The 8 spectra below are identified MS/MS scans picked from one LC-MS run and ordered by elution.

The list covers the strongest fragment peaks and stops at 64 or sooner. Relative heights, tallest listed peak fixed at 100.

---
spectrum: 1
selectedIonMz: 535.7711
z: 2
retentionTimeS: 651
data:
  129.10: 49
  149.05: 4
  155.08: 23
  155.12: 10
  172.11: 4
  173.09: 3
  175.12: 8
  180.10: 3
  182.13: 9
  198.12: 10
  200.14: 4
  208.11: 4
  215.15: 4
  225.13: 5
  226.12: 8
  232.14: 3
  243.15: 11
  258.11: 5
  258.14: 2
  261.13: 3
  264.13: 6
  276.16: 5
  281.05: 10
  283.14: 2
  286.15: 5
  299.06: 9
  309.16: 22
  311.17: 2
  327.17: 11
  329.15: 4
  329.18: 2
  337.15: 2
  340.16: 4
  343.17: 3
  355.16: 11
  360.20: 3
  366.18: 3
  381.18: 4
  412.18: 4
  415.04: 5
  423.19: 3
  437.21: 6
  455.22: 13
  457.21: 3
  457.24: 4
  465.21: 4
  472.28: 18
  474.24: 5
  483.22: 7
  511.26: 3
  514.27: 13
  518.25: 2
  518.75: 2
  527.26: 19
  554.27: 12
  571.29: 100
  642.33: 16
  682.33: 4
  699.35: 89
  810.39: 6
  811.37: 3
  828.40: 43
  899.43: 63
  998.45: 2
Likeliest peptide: (+43.01)-KAEGAPNQGR
Conf.: high
Formula: C42H71N17O16; Monoisotopic mass: 1069.5265 Da; Cleavages seen: 9 of 9; Protein match: Ribosome-binding protein 1 (RRBP1, Q9P2E9)
Fragment matches:
b1: 172.11
y1: 175.12
a2: 215.15
b2-H2O: 225.13
b2-NH3: 226.12
y2: 232.14
b2: 243.15
internal-AEG: 258.11
internal-APN: 283.14
y5++: 286.15
internal-AEGA: 329.15
internal-PNQ: 340.16
y3-NH3: 343.17
b3-NH3: 355.16
y3: 360.20
b4-NH3: 412.18
y4-NH3: 457.21
y4: 474.24
b5-NH3: 483.22
parent-NH3++: 527.26
y5-NH3: 554.27
y5: 571.29
y6: 642.33
y7-NH3: 682.33
y7: 699.35
y8-H2O: 810.39
y8-NH3: 811.37
y8: 828.40
y9: 899.43

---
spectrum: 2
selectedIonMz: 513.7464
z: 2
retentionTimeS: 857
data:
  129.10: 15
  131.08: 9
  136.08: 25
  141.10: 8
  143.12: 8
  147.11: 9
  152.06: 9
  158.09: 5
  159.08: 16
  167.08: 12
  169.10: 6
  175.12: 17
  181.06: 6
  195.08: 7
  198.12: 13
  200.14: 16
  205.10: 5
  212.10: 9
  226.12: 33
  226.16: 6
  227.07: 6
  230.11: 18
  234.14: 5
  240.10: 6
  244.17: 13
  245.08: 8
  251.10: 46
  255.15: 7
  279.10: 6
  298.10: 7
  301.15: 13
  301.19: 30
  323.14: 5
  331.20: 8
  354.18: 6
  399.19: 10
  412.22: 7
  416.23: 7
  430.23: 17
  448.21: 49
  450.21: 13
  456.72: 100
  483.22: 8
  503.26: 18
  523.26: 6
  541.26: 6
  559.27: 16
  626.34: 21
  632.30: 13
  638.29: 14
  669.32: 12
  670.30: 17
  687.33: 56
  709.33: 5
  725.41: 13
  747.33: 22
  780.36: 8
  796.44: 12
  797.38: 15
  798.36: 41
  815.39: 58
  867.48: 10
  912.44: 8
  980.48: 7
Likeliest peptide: (+43.01)-APQQEEGPK
Conf.: high
Formula: C42H67N13O17; Monoisotopic mass: 1025.4778 Da; Cleavages seen: 8 of 8; Protein match: General transcription factor IIF subunit 1 (GTF2F1, P35269)
Fragment matches:
y1-H2O: 129.10
y1: 147.11
internal-PQ-CO: 198.12
b2: 212.10
internal-PQ: 226.12
y2-H2O: 226.16
y2: 244.17
y3: 301.19
b3-NH3: 323.14
internal-PQQ: 354.18
y7-H2O++: 399.19
y4-H2O: 412.22
y4: 430.23
y8-NH3++: 448.21
b4-H2O: 450.21
y8++: 456.72
internal-PQQE: 483.22
y5-H2O: 541.26
y5: 559.27
y6-H2O: 669.32
y6-NH3: 670.30
y6: 687.33
y7-H2O: 797.38
y7-NH3: 798.36
y7: 815.39
y8: 912.44

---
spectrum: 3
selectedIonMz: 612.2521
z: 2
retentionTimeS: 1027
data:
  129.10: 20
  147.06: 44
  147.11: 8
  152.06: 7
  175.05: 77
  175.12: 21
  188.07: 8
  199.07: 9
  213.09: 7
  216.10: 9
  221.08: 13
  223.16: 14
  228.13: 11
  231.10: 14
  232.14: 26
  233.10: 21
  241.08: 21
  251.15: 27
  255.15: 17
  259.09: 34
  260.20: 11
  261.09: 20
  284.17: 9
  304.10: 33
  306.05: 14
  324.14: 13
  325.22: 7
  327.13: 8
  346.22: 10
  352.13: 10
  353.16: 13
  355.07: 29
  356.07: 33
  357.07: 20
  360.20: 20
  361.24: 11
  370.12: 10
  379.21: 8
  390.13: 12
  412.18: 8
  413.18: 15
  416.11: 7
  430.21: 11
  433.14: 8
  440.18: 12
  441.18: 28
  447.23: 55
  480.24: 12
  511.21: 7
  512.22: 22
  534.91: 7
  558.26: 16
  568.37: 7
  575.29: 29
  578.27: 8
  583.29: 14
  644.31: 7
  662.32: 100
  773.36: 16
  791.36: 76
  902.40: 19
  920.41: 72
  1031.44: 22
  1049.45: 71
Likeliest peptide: (+43.01)-MEEESQSQGR
Conf.: high
Formula: C45H74N16O22S; Monoisotopic mass: 1222.4884 Da; Cleavages seen: 9 of 9; Protein match: Structural maintenance of chromosomes protein 1A (SMC1A, Q14683)
Fragment matches:
a1: 147.06
b1: 175.05
y1: 175.12
internal-SQ: 216.10
internal-EE-CO: 231.10
y2: 232.14
internal-EE-H2O: 241.08
internal-EE: 259.09
b2: 304.10
y3: 360.20
y4-NH3: 430.21
b3: 433.14
y4: 447.23
y5-NH3: 558.26
y5: 575.29
y6-H2O: 644.31
y6: 662.32
y7-H2O: 773.36
y7: 791.36
y8-H2O: 902.40
y8: 920.41
y9-H2O: 1031.44
y9: 1049.45

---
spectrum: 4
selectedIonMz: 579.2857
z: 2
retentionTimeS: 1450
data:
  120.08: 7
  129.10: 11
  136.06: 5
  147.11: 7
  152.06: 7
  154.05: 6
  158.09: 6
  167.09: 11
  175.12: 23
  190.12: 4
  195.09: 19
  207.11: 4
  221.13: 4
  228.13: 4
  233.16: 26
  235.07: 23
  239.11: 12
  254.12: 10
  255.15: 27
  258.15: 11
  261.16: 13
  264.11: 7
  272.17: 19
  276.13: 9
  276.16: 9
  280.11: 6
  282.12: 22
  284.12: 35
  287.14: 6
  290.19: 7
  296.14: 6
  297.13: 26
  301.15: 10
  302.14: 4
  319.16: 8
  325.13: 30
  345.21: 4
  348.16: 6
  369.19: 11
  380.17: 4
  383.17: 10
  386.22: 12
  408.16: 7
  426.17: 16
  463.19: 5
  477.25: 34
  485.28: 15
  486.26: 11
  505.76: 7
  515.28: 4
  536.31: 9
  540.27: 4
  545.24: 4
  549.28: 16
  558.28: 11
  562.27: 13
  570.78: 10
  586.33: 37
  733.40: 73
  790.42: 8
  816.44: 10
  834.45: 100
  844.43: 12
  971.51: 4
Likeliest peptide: (+42.01)-SGHTFTVNPR
Conf.: fairly high
Formula: C50H76N16O16; Monoisotopic mass: 1156.5625 Da; Cleavages seen: 8 of 9; Protein match: Phostensin (PPP1R18, Q6NYC8)
Fragment matches:
imm(F): 120.08
y1-NH3: 158.09
internal-GH-CO: 167.09
y1: 175.12
internal-GH: 195.09
internal-HT: 239.11
y2-NH3: 255.15
y2: 272.17
a3: 296.14
y3-NH3: 369.19
y3: 386.22
y8-H2O++: 477.25
y4: 485.28
y8++: 486.26
y9-H2O++: 505.76
parent-NH3++: 570.78
y5: 586.33
y6: 733.40
y7-H2O: 816.44
y7: 834.45
y8: 971.51

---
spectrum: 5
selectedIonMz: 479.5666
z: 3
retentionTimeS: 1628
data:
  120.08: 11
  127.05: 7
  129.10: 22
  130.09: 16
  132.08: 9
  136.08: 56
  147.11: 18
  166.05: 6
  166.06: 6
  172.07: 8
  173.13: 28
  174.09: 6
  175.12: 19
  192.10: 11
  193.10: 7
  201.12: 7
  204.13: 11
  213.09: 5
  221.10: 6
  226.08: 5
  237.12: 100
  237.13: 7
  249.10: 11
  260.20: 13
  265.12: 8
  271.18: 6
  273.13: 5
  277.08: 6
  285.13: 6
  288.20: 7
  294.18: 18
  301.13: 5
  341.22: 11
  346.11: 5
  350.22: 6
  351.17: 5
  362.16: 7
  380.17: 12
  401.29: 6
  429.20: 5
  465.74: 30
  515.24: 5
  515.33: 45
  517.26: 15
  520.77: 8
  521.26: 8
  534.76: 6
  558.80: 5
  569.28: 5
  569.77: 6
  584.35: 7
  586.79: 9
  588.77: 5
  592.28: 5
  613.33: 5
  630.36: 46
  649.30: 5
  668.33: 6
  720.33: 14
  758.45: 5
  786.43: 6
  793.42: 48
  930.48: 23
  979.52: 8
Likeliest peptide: TYNQHYN(+0.98)NLLR
Conf.: high
Formula: C63H93N19O20; Monoisotopic mass: 1435.6844 Da; Cleavages seen: 9 of 10; Protein match: Stimulator of interferon genes protein (STING1, Q86WV6)
Fragment matches:
imm(Y): 136.08
y1: 175.12
a2: 237.12
b2: 265.12
y2-NH3: 271.18
internal-HY-CO: 273.13
y2: 288.20
internal-HY: 301.13
internal-NLL: 341.22
internal-NQH: 380.17
y3: 401.29
y7++: 465.74
y4: 515.33
y8-NH3++: 521.26
y9++: 586.79
y5-NH3: 613.33
y5: 630.36
y10++: 668.33
y6: 793.42
y7: 930.48

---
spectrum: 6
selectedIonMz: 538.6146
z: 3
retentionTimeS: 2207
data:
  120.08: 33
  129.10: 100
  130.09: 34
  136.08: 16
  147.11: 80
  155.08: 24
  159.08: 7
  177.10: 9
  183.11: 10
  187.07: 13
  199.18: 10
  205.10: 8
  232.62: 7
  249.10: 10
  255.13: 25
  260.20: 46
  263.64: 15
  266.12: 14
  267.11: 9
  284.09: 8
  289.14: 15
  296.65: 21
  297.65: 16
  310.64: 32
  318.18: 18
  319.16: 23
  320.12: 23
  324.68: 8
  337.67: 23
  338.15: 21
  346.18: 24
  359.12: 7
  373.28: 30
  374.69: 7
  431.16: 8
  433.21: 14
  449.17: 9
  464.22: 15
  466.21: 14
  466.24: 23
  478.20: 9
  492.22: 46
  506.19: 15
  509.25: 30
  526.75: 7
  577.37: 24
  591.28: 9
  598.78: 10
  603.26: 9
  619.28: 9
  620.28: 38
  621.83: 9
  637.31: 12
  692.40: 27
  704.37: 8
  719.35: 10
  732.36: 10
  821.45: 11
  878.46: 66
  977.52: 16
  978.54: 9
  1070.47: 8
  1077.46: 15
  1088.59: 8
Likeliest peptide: (+43.01)-KAEHQVGEDGFLLK
Conf.: high
Formula: C71H112N20O23; Monoisotopic mass: 1612.8209 Da; Cleavages seen: 10 of 13
Fragment matches:
imm(F): 120.08
y1-H2O: 129.10
y1-NH3: 130.09
y1: 147.11
internal-GE-CO: 159.08
internal-GF-CO: 177.10
internal-GE: 187.07
internal-GF: 205.10
internal-EH-H2O: 249.10
b4++: 255.13
y2: 260.20
internal-HQ: 266.12
internal-EH: 267.11
b5-NH3++: 310.64
internal-GFL: 318.18
b5++: 319.16
internal-DGF: 320.12
internal-AEH: 338.15
internal-GEDG: 359.12
y3: 373.28
internal-DGFL: 433.21
internal-EDGF: 449.17
internal-AEHQ: 466.21
b4-NH3: 492.22
b4: 509.25
y5: 577.37
b5-NH3: 620.28
y11++: 621.83
b5: 637.31
y6: 692.40
b6-NH3: 719.35
y7: 821.45
y8: 878.46
y9: 977.52
b10-NH3: 1077.46

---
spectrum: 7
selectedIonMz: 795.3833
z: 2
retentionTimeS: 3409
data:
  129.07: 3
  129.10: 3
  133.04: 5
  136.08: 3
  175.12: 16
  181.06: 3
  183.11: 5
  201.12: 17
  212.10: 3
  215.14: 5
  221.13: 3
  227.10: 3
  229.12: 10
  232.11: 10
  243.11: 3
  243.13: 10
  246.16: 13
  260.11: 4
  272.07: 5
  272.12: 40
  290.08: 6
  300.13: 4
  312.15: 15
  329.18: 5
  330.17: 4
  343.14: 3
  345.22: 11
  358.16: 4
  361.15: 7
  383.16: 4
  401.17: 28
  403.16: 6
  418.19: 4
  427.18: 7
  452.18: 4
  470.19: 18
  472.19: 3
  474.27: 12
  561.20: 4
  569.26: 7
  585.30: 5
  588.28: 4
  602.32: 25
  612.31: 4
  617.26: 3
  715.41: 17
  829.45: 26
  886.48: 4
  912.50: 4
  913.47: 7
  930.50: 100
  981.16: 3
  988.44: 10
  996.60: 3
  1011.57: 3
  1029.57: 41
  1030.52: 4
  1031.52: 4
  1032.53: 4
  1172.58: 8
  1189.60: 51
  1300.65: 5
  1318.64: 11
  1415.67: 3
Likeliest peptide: (+43.01)-DLEC(+57.02)VTNLQEVAR
Conf.: high
Formula: C64H108N20O25S; Monoisotopic mass: 1588.7515 Da; Cleavages seen: 11 of 12; Protein match: Lysosomal protective protein (CTSA, P10619)
Fragment matches:
imm(C(cam)): 133.04
y1: 175.12
internal-VT-H2O: 183.11
internal-VT: 201.12
internal-LE-CO: 215.14
internal-EV: 229.12
internal-C(+57.02)V-CO: 232.11
internal-LE: 243.13
y2: 246.16
internal-C(+57.02)V: 260.11
internal-EC(+57.02)-H2O: 272.07
b2: 272.12
internal-EC(+57.02): 290.08
internal-TNL: 329.18
internal-C(+57.02)VT-H2O: 343.14
y3: 345.22
internal-C(+57.02)VT: 361.15
b3-H2O: 383.16
b3: 401.17
internal-LEC(+57.02): 403.16
y4: 474.27
b4: 561.20
y5-NH3: 585.30
y5: 602.32
y6: 715.41
y7: 829.45
y8-H2O: 912.50
y8-NH3: 913.47
y8: 930.50
b8: 988.44
y9: 1029.57
y10-NH3: 1172.58
y10: 1189.60
y11: 1318.64

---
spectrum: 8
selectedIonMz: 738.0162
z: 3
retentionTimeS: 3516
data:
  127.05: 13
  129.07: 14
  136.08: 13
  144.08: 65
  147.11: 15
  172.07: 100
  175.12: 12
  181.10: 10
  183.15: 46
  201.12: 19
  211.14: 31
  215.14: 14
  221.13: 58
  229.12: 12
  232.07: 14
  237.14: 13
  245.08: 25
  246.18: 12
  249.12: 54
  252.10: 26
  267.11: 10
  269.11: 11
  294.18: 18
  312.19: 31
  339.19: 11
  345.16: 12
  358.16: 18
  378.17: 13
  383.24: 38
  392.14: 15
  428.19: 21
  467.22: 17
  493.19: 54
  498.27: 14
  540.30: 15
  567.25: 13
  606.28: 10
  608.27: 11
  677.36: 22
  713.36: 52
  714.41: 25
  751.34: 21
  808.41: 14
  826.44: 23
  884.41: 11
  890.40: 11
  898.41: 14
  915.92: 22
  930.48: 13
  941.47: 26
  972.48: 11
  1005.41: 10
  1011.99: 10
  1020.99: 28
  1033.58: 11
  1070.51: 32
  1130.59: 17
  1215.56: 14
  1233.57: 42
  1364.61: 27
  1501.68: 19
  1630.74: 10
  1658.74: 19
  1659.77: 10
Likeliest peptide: (+43.01)-QPLTVEHMYEDISQDHVK
Conf.: high
Formula: C95H146N26O33S; Monoisotopic mass: 2211.0266 Da; Cleavages seen: 13 of 17; Protein match: Ubiquitin-like-conjugating enzyme ATG3 (ATG3, Q9NT62)
Fragment matches:
imm(Y): 136.08
a1: 144.08
y1: 147.11
b1: 172.07
internal-PL-CO: 183.15
internal-TV: 201.12
internal-PL: 211.14
internal-LT: 215.14
internal-VE: 229.12
internal-HV: 237.14
internal-ED: 245.08
y2: 246.18
b2-NH3: 252.10
internal-EH: 267.11
internal-HM: 269.11
internal-PLT-H2O: 294.18
internal-PLT: 312.19
internal-EDI: 358.16
y3: 383.24
internal-TVEH: 467.22
y4: 498.27
internal-PLTVE: 540.30
internal-PLTVEH: 677.36
y6: 713.36
y12++: 751.34
y7: 826.44
y15++: 915.92
y8: 941.47
y17++: 1020.99
y9: 1070.51
y10-H2O: 1215.56
y10: 1233.57
y11: 1364.61
y12: 1501.68

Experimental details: Biological source: Homo sapiens. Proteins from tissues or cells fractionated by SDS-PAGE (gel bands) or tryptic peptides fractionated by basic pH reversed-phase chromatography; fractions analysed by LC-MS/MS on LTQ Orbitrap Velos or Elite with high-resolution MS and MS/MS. Recorded for this sample: clinical group: histologically normal; time: adult; material: monocytes; extract: basic reversed-phase peptide fractionation; method: basic reversed-phase fractionation, LTQ Orbitrap Elite; fraction: 18. Peptides were produced with trypsin as the protease. Spectra were acquired by HCD fragmentation.